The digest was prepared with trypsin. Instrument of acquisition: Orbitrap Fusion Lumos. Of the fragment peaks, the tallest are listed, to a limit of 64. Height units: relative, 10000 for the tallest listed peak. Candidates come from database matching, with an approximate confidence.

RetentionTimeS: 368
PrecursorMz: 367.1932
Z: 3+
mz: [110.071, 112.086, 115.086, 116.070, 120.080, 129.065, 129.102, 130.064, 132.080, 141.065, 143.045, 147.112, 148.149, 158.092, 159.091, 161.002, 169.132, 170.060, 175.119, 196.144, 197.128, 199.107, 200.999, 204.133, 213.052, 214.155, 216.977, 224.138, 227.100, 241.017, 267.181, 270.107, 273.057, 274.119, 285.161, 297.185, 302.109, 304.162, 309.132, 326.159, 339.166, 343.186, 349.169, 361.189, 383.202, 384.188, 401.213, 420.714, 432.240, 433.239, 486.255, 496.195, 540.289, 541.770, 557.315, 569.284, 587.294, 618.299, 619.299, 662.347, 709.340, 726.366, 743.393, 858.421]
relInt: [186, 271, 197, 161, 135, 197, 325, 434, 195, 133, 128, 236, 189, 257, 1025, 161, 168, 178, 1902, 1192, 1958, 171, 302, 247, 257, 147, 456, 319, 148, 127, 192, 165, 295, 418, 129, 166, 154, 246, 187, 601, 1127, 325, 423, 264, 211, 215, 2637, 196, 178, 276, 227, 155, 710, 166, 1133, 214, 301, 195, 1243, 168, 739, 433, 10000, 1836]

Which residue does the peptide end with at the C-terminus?
Arginine, written R.

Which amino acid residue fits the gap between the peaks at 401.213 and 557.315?
Observed difference: 156.102. Matching residue: arginine (R). Residue mass: 156.101.

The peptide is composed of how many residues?
Peptide length = 8 residues.

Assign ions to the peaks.
743.39  y5
401.21  y3
175.12  y1
858.42  y6
557.32  y4
339.17  b3-H2O
159.09  imm(W)
540.29  y4-NH3
726.37  y5-NH3
343.19  internal-WR
224.14  b2-H2O
112.09  imm(R-NH3)
361.19  precursor-H2O³⁺
158.09  y1-NH3
304.16  y2
486.26  y7²⁺
384.19  y3-NH3
569.28  internal-WRPE
383.20  y3-H2O
199.11  internal-PE-CO
227.10  internal-PE
214.16  a2

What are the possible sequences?
QLDWRPER 99%

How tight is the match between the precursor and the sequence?
m/z (calc) = 367.1930; error = +0.7 ppm.

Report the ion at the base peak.
The signal at m/z 743.393 is annotated y5: the last 5 residues (WRPER), charge 1+.

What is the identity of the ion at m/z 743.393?
For m/z 743.393, the assignment is y5: the last 5 residues (WRPER), charge 1+.

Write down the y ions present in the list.
y1, y2, y3, y4, y5, y6 and y7.